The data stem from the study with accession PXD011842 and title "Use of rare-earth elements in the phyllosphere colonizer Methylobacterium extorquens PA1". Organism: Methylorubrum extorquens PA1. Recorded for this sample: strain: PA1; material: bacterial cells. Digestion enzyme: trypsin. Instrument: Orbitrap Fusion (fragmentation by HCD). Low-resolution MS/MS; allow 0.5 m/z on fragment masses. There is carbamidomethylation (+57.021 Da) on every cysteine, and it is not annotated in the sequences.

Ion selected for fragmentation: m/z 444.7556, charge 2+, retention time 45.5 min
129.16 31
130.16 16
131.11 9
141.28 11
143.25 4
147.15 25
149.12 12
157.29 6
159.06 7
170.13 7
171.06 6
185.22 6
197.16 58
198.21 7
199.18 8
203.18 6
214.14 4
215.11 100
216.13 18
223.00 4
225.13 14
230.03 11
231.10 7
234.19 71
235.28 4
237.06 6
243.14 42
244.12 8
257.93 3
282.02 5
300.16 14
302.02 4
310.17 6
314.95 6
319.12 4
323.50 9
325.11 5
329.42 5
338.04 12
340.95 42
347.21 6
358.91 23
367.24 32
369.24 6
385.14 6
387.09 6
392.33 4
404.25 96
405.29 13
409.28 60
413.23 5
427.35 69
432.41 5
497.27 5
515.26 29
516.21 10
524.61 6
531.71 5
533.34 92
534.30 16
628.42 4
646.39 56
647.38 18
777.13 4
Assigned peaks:
129.16 → y1-H2O
147.15 → y1
215.11 → a2
225.13 → b2-H2O
234.19 → y2
243.14 → b2
347.21 → y3
404.25 → y4
405.29 → y4+i
515.26 → y5-H2O
516.21 → y5-H2O+i
533.34 → y5
534.30 → y5+i
628.42 → y6-H2O
646.39 → y6
647.38 → y6+i
Likeliest peptide: ELLEGLSK, confident, 99%
PTMs: none
Elemental formula: C39H69N9O14
Precursor error: +0.3 ppm
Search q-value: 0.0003